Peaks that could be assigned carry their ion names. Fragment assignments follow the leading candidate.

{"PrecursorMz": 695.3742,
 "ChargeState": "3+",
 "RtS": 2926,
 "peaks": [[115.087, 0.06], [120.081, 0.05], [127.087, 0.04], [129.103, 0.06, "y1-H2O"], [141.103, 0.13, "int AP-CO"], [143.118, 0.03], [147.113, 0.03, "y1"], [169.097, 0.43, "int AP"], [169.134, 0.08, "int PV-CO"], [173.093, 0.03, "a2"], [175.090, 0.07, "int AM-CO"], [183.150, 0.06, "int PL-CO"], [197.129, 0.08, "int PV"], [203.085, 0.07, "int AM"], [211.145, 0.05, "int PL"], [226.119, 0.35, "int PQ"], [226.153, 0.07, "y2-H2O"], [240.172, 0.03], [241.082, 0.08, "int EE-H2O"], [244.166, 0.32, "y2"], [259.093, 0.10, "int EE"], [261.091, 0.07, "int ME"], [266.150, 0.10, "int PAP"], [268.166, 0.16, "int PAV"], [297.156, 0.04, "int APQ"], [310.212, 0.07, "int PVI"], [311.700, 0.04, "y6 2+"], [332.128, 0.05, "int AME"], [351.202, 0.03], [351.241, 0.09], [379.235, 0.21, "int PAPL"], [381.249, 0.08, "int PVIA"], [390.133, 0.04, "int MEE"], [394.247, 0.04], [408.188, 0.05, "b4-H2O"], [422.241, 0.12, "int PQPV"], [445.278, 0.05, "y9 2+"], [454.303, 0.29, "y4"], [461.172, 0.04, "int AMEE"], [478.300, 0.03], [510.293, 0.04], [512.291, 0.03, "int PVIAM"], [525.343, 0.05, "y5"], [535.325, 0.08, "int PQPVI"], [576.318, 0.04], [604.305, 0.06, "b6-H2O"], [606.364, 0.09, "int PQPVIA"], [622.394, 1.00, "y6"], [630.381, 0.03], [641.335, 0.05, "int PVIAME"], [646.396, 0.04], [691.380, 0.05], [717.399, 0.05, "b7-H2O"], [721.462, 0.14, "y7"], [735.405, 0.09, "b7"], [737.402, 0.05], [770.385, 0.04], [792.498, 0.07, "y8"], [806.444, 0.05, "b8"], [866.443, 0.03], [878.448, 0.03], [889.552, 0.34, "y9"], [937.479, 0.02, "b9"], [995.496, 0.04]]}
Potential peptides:
  EAPQPVIAMEEPAVPAPLPK (prob. 0.99)
Modifications: none
Error: -0.8 ppm
Intensity explained: 88%
Protein: Hematopoietic lineage cell-specific protein (HCLS1, P14317)
Protein's organism: Homo sapiens
Precursor neutral mass: 2083.101 Da
Residues whose order the peaks leave open: E1-I7, P17-L18

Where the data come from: This sample is of Homo sapiens origin. Ion dissociation was performed by HCD.